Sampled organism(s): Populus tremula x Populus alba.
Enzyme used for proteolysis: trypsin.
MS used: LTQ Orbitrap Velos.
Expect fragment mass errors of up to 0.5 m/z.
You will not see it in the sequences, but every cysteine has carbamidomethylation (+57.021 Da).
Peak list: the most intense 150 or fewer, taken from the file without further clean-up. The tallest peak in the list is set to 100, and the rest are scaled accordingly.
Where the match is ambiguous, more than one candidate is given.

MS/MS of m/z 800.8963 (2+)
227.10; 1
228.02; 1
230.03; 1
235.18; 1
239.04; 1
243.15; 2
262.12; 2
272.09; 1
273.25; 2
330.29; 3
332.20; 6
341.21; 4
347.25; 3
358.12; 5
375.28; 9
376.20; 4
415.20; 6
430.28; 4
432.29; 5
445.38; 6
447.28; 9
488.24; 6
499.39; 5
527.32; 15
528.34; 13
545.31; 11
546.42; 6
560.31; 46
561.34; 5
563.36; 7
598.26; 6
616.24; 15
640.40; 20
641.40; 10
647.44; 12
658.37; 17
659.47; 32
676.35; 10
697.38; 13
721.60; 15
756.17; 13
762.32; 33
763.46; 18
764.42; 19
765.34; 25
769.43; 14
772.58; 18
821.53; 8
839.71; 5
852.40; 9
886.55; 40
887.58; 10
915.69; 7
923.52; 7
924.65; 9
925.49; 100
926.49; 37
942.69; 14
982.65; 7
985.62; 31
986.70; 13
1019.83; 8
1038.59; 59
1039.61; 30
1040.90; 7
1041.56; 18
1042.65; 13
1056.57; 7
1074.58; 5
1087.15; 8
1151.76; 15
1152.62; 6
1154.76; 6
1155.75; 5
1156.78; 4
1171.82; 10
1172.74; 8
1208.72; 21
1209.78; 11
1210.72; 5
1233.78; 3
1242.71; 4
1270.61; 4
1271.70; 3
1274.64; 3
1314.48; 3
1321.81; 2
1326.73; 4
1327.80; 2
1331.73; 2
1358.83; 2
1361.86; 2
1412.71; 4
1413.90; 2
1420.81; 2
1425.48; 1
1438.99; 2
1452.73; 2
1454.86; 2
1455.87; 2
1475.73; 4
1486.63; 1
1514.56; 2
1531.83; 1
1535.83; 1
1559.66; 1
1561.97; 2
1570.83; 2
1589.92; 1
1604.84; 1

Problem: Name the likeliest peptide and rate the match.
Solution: STGFGLIYDTVDNAK, 99%

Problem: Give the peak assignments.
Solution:
mz,ion
332.20,y3
375.28,b4-H2O
430.28,y4-NH3
432.29,b5-H2O
447.28,y4
545.31,b6-H2O
563.36,b6
647.44,y6
658.37,b7-H2O
676.35,b7
762.32,y7
763.46,y7 iso1
821.53,b8-H2O
925.49,y8
926.49,y8 iso1
1038.59,y9
1039.61,y9 iso1
1151.76,y10
1152.62,y10 iso1
1154.76,b11
1155.75,b11 iso1
1208.72,y11
1209.78,y11 iso1
1412.71,y13
1413.90,y13 iso1

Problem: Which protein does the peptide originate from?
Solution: 40S ribosomal protein S24 (POPTR_005G049400, A9P8Z2, Populus trichocarpa), residues 71 to 85; the same sequence is also encoded elsewhere (other genes: 4).